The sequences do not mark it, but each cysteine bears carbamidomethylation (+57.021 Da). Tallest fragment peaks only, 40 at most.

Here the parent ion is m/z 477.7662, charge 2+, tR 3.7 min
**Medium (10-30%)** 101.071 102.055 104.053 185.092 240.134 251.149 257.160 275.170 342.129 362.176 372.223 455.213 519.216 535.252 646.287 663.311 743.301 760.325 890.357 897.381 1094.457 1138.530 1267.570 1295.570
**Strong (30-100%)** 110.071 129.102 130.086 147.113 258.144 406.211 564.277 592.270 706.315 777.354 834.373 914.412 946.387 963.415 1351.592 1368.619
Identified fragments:
- y1 +K, 147.113
- y2 +Q, 275.170
- y3 +P, 372.223
- b3 +EPD, 342.129
- b4 +I, 455.213
- y1-H2O, 129.102
- y1-NH3, 130.086
- y2-H2O, 257.160
- y2-NH3, 258.144
- a1, 102.055
- imm(Q), 101.071
What it could be:
  EPDIKPQK, probability 0.99
Modified residues: none | Chemical formula: C42H71N11O14 | Calculated mass: 953.5182 Da | Mass error: -0.4 ppm | Share of listed intensity explained: 28% | Neutral mass: 953.518 Da

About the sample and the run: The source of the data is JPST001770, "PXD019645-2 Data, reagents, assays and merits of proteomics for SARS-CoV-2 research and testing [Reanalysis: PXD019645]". Protease: trypsin. Spectra were acquired on Orbitrap Fusion Lumos.